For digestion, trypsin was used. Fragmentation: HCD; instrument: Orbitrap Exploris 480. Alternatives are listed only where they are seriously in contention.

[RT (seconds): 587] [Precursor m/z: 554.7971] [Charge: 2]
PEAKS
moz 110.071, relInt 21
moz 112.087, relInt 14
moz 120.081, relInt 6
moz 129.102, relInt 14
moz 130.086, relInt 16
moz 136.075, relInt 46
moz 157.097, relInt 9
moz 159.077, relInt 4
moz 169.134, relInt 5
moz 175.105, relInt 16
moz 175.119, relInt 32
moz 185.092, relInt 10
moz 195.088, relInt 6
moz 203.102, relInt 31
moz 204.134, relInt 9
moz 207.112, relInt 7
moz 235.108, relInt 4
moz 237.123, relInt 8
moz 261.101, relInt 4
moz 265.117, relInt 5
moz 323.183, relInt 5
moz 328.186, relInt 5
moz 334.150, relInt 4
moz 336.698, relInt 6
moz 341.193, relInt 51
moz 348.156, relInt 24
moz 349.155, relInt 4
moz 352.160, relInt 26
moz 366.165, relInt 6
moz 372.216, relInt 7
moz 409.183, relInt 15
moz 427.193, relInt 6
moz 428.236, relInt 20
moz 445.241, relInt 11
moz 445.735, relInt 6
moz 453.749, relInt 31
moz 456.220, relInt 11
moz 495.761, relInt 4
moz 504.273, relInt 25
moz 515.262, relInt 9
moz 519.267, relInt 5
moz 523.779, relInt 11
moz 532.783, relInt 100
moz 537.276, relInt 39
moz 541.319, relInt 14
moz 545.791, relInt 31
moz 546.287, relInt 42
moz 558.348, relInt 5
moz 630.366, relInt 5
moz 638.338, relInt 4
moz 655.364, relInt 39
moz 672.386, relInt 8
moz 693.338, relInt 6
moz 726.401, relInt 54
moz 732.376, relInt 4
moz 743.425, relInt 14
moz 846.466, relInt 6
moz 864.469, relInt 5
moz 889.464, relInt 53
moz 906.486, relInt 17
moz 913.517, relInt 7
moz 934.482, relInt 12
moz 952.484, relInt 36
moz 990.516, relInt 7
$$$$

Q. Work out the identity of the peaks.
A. {"112.087": "immonium R-NH3", "136.075": "immonium Y", "175.105": "a2", "175.119": "y1", "185.092": "b2-H2O", "203.102": "b2", "207.112": "int(YA-CO)", "235.108": "int(YA)", "237.123": "int(TY-CO)", "265.117": "int(TY)", "328.186": "y5-NH3^2", "336.698": "y5^2", "348.156": "b3-H2O", "366.165": "b3", "372.216": "y6^2", "428.236": "y3-NH3", "445.241": "y7-NH3^2", "453.749": "y7^2", "495.761": "y8-NH3^2", "504.273": "y8^2", "541.319": "y4-NH3", "545.791": "precursor-H2O^2", "546.287": "precursor-NH3^2", "558.348": "y4", "655.364": "y5-NH3", "672.386": "y5", "726.401": "y6-NH3", "743.425": "y6", "889.464": "y7-NH3", "906.486": "y7", "934.482": "b8", "990.516": "y8-NH3"}

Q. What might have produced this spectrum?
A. TTYANINRR
P(correct): 0.99
Not ruled out: none

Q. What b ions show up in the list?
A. b2, b3 and b8.